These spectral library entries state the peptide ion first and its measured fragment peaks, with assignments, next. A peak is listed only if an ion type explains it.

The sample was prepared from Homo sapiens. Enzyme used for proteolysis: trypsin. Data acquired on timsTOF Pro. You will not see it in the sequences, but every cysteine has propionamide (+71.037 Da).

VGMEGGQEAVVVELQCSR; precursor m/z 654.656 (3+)
    419.171 | 12 <y3-NH3>
    436.199 | 28 <y3>
    502.766 | 7 <y8²⁺>
    546.245 | 9 <y4-H2O>
    547.233 | 7 <y4-NH3>
    564.258 | 67 <y4>
    659.281 | 14 <b7>
    677.342 | 67 <y5>
    770.317 | 6 <b8-H2O>
    788.321 | 34 <b8>
    788.372 | 6 <y6-H2O>
    789.355 | 6 <y6-NH3>
    806.380 | 100 <y6>
    841.348 | 11 <b9-H2O>
    859.361 | 52 <b9>
    887.458 | 6 <y7-H2O>
    905.446 | 62 <y7>
    923.427 | 53 <y17-NH3²⁺>
    958.427 | 60 <b10>
    1004.519 | 56 <y8>
    1057.500 | 16 <b11>
Reliability: confident

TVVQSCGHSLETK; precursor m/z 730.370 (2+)
    228.134 | 11 <internal-VQ>
    248.164 | 17 <y2>
    282.184 | 8 <b3-H2O>
    300.194 | 12 <b3>
    369.136 | 7 <internal-CGH>
    377.193 | 4 <y7-H2O²⁺>
    377.205 | 5 <y3>
    386.204 | 4 <y7²⁺>
    428.249 | 6 <b4>
    490.296 | 4 <y4>
    516.742 | 10 <y9²⁺>
    517.240 | 12 <y9²⁺ 13C>
    559.312 | 7 <y5-H2O>
    571.760 | 15 <y10-H2O²⁺>
    572.264 | 25 <y10-NH3²⁺>
    577.319 | 55 <y5>
    580.776 | 25 <y10²⁺>
    621.298 | 8 <y11-H2O²⁺>
    630.310 | 100 <y11²⁺>
    714.375 | 12 <y6>
    721.861 | 25 <parent-NH3²⁺>
    771.396 | 54 <y7>
    855.416 | 13 <a8>
    883.410 | 18 <b8>
    945.441 | 46 <y8>
    970.454 | 5 <b9>
    1032.476 | 95 <y9>
    1083.520 | 20 <b10>
    1143.510 | 18 <y10-NH3>
    1160.529 | 55 <y10>
    1212.558 | 16 <b11>
    1259.600 | 46 <y11>
Reliability: confident

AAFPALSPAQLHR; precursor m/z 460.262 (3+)
    312.684 | 13 <y5²⁺>
    313.187 | 19 <internal-AQL>
    352.696 | 14 <y6-NH3²⁺>
    369.213 | 14 <internal-PALS>
    404.723 | 12 <y7²⁺>
    545.315 | 18 <y10²⁺>
    553.322 | 41 <y4>
    624.359 | 54 <y5>
    721.412 | 97 <y6>
    808.445 | 100 <y7>
    921.534 | 79 <y8>
    992.566 | 19 <y9>
Reliability: confident

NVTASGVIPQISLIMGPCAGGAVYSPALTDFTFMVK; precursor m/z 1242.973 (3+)
    339.202 | 3 <internal-IPQ>
    368.188 | 2 <b4-H2O>
    377.222 | 2 <y3>
    386.203 | 5 <b4>
    473.239 | 7 <b5>
    530.254 | 5 <b6>
    601.331 | 6 <a7>
    611.314 | 9 <b7-H2O>
    612.294 | 7 <b7-NH3>
    629.327 | 38 <b7>
    635.327 | 6 <y11²⁺>
    652.406 | 4 <internal-PQISLI>
    678.856 | 3 <y12²⁺>
    724.399 | 7 <b8-H2O>
    725.386 | 17 <b8-NH3>
    742.410 | 100 <b8>
    760.381 | 3 <y13²⁺>
    760.888 | 4 <y13²⁺ 13C>
    887.434 | 5 <y7>
    902.459 | 3 <y17²⁺>
    967.524 | 7 <b10>
    988.480 | 3 <y8>
    989.479 | 4 <y8 13C>
    1073.524 | 3 <y20²⁺>
    1080.606 | 13 <b11>
    1102.029 | 22 <y21²⁺>
    1167.554 | 7 <y22²⁺>
    1167.635 | 4 <b12>
    1269.650 | 16 <y11>
    1324.157 | 5 <y25²⁺>
    1356.692 | 9 <y12>
    1357.685 | 9 <y12 13C>
    1493.249 | 25 <y28²⁺>
    1524.848 | 2 <b15>
    1549.794 | 5 <y29²⁺>
    1581.866 | 5 <b16>
Reliability: confident